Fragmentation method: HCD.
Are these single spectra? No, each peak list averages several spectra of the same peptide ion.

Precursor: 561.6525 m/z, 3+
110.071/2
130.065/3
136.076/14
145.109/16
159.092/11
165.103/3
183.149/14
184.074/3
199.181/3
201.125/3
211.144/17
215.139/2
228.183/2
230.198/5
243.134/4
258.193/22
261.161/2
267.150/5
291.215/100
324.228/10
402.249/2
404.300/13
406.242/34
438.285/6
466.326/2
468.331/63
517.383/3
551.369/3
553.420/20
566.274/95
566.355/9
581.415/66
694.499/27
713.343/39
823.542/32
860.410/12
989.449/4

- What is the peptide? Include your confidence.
  [+144.1021]-IPLILEFFC[+57.0215]DK[+144.1021] - 99%

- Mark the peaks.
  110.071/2 n/a
130.065/3 n/a
136.076/14 n/a
145.109/16 intact tag
159.092/11 n/a
165.103/3 n/a
183.149/14 int(PL-CO)
184.074/3 n/a
199.181/3 n/a
201.125/3 n/a
211.144/17 int(PL)
215.139/2 int(LE-CO)
228.183/2 n/a
230.198/5 a1
243.134/4 int(LE)
258.193/22 b1
261.161/2 n/a
267.150/5 n/a
291.215/100 y1
324.228/10 int(PLI)
402.249/2 n/a
404.300/13 n/a
406.242/34 y2
438.285/6 n/a
466.326/2 n/a
468.331/63 b3
517.383/3 n/a
551.369/3 n/a
553.420/20 a4
566.274/95 y3
566.355/9 int(PLILE)
581.415/66 b4
694.499/27 b5
713.343/39 y4
823.542/32 b6
860.410/12 y5
989.449/4 y6

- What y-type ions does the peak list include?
  y1, y2, y3, y4, y5 and y6.

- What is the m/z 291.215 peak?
  The peak at m/z 291.215 is y1: the last residue (K), charge 1+.

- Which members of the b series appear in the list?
  b1, b3, b4, b5 and b6.